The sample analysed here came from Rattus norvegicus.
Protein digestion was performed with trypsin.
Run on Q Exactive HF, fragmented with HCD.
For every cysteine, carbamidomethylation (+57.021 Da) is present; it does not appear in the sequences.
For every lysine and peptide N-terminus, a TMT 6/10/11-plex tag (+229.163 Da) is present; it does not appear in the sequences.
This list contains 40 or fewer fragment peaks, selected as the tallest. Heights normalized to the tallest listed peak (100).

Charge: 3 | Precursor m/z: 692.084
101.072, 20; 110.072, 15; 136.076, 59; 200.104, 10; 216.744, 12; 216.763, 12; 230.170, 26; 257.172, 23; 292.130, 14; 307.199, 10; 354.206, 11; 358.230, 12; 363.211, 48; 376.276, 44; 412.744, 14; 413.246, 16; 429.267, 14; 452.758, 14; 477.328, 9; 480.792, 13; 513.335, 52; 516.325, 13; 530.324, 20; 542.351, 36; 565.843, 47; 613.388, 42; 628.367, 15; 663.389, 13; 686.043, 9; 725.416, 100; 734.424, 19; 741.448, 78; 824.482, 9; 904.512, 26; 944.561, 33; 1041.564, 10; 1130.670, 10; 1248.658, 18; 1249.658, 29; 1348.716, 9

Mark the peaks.
376.276 -> y1 +K | 477.328 -> y2 +T | 663.389 -> y4 +GE | 734.424 -> y5 +A | 944.561 -> y7 +PI | 480.792 -> b4²⁺ | 530.324 -> b5²⁺ +V | 1130.670 -> b6 +A | 565.843 -> b6²⁺ | 230.170 -> tag ion

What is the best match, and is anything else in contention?
KVCNVAPIAGETK
Confidence in the match: secure, 99%

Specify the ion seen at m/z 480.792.
The ion at m/z 480.792 is b4²⁺, corresponding to the first 4 residues (KVCN), charge 2+.

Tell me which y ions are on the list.
y1, y2, y4, y5 and y7.

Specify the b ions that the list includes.
b4, b5 and b6.

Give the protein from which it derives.
Nucleolar GTP-binding protein 2 (Gnl2, F7ENI9), residues 334 to 346.